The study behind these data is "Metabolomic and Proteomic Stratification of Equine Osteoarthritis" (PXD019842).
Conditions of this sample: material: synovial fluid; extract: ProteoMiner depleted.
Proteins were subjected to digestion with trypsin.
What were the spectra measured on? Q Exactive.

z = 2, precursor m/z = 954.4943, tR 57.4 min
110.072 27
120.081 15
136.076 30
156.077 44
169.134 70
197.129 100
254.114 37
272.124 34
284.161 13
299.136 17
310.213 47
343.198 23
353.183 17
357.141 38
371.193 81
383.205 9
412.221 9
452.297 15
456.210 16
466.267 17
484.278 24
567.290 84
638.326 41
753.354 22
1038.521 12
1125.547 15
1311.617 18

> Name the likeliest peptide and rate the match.
SSPVIIDASTAIDAPSNLH [99%]

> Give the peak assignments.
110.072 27 H immonium
120.081 15 unknown
136.076 30 unknown
156.077 44 y1
169.134 70 int. PV-CO
197.129 100 int. PV
254.114 37 b3-H2O
272.124 34 b3
284.161 13 int. SPV
299.136 17 int. PSN
310.213 47 int. PVI
343.198 23 a4
353.183 17 b4-H2O
357.141 38 unknown
371.193 81 b4
383.205 9 y3
412.221 9 int. PSNL
452.297 15 unknown
456.210 16 unknown
466.267 17 b5-H2O
484.278 24 b5
567.290 84 y5
638.326 41 y6
753.354 22 y7
1038.521 12 y10
1125.547 15 y11
1311.617 18 y13